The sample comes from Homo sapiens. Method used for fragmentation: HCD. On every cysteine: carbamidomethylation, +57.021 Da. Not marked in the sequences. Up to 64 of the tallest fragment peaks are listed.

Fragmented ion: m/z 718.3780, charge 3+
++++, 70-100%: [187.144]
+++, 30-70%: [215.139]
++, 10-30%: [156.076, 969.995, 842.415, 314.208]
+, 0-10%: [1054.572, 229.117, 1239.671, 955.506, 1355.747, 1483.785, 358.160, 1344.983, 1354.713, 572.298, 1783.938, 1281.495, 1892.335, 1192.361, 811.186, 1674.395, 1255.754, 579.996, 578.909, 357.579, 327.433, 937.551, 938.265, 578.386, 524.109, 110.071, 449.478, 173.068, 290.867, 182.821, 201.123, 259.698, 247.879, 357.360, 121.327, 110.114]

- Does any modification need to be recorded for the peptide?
  No, nothing to report.

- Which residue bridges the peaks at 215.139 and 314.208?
  It works out to 99.069, which fits valine (V) (residue mass 99.068).

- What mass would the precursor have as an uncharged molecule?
  It is 2152.112 Da, since (m/z − 1.00728) × 3 gives that value.

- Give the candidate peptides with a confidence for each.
  TIVEEVQDGKVISSREQVH
How sure: confident, 99%
Not ruled out: none close

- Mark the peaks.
  y1 (156.076), y7 (842.415), y8 (955.506), y9 (1054.572), y11 (1239.671), y12 (1354.713), y17^2 (969.995), b2 (215.139), b3 (314.208), b5 (572.298), a2 (187.144), int(IS) (201.123), int(VE) (229.117), int(VEE) (358.160), imm H (110.071)

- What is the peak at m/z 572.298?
  m/z 572.298, ion b5, the first 5 residues (TIVEE), charge 1+.